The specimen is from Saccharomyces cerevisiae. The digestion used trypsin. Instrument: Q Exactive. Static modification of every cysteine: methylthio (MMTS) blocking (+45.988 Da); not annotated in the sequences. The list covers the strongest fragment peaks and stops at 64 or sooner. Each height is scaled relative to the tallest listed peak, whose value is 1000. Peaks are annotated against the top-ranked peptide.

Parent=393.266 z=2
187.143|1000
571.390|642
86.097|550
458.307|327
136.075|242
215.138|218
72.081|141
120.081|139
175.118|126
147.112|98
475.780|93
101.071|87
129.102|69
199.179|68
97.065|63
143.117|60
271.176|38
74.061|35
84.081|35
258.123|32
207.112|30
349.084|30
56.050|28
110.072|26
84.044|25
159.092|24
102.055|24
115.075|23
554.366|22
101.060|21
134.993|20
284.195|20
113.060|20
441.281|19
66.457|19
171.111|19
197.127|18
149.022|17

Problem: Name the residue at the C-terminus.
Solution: Arginine, written R.

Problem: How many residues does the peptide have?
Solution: Residues: 7.

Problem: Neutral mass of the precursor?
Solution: 784.517 Da, where the mass equals 2 times (m/z − 1.00728).

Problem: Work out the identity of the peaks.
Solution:
- 187.143: a2
- 571.390: y5
- 86.097: Imm-L/I
- 458.307: y4
- 215.138: b2
- 175.118: y1
- 143.117: int LG-CO
- 271.176: y2-NH3
- 74.061: a1
- 554.366: y5-NH3
- 284.195: int LLG
- 441.281: y4-NH3
- 171.111: int LG
- 197.127: b2-H2O

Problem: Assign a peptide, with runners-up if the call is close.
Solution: TLLGIIR (0.90)